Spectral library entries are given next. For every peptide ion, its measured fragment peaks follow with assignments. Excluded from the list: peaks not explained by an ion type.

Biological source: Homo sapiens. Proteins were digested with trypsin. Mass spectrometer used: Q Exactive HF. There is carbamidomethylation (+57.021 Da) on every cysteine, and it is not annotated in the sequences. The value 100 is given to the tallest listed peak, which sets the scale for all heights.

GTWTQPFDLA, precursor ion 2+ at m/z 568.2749
84.045: I = 5 (immonium Q-NH3) / 86.097: I = 100 (immonium L/I) / 90.055: I = 5 (y1+) / 101.071: I = 9 (immonium Q) / 120.081: I = 25 (immonium F) /
131.081: I = 6 (a2+) / 159.076: I = 8 (b2+) / 159.091: I = 42 (immonium W) / 201.123: I = 13 (DL-CO internal) / 203.140: I = 13 (y2+) /
217.134: I = 14 (PF-CO internal) / 229.117: I = 8 (DL internal) / 230.115: I = 5 (TQ internal) / 245.129: I = 16 (PF internal) / 263.103: I = 5 (FD internal) /
270.120: I = 4 (TW-H2O internal) / 288.133: I = 6 (TW internal) / 327.144: I = 13 (b3-H2O+) / 345.154: I = 3 (b3+) / 360.154: I = 46 (PFD internal) /
428.191: I = 9 (b4-H2O+) / 446.201: I = 6 (b4+) / 473.235: I = 9 (PFDL internal) / 544.276: I = 4 (y5-H2O+) / 556.254: I = 5 (b5-H2O+) /
562.285: I = 22 (y5+) / 574.260: I = 4 (b5+)
ID confidence: firm, 99%

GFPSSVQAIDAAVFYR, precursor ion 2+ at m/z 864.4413
120.081: I = 100 (immonium F) / 136.076: I = 17 (immonium Y) / 175.119: I = 22 (y1+) / 177.102: I = 11 (a2+) / 242.149: I = 5 (AAV internal) /
254.114: I = 18 (PSS-H2O internal) / 258.108: I = 13 (DAA internal) / 272.124: I = 11 (PSS internal) / 300.158: I = 8 (AID internal) / 357.175: I = 9 (DAAV internal) /
371.190: I = 12 (PSSV internal) / 485.250: I = 11 (y3+) / 499.254: I = 12 (PSSVQ internal) / 570.291: I = 11 (PSSVQA internal) / 584.318: I = 8 (y4+) /
655.357: I = 9 (y5+) / 726.393: I = 19 (y6+) / 762.391: I = 13 (y14++) / 841.418: I = 28 (y7+) / 954.506: I = 30 (y8+) /
1025.537: I = 41 (y9+) / 1136.580: I = 13 (y10-NH3+) / 1153.601: I = 43 (y10+) / 1252.658: I = 12 (y11+) / 1339.694: I = 17 (y12+) /
1426.730: I = 10 (y13+) / 1523.795: I = 7 (y14+)
ID confidence: firm, 99%

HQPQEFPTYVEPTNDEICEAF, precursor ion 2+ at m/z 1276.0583
266.125: I = 45 (b2+) / 313.150: I = 8 (PTN internal) / 355.160: I = 9 (PQE internal) / 361.116: I = 55 (CEA internal) / 428.179: I = 28 (PTND internal) /
502.227: I = 28 (PQEF internal) / 526.194: I = 27 (y4+) / 557.219: I = 25 (PTNDE internal) / 620.276: I = 21 (b5+) / 670.294: I = 17 (b11-NH3++) /
767.347: I = 78 (b6+) / 864.399: I = 10 (b7+) / 965.437: I = 14 (b8+) / 1128.504: I = 22 (b9+) / 1129.510: I = 22 (b9+ isotope) /
1195.500: I = 35 (y10+) / 1227.580: I = 66 (b10+) / 1339.587: I = 13 (b11-NH3+) / 1356.619: I = 100 (b11+) / 1554.742: I = 10 (b13+) /
1784.776: I = 13 (y15+) / 1913.819: I = 12 (y16-H2O+) / 2025.900: I = 13 (b17+) / 2026.896: I = 20 (b17+ isotope)
ID confidence: firm, 99%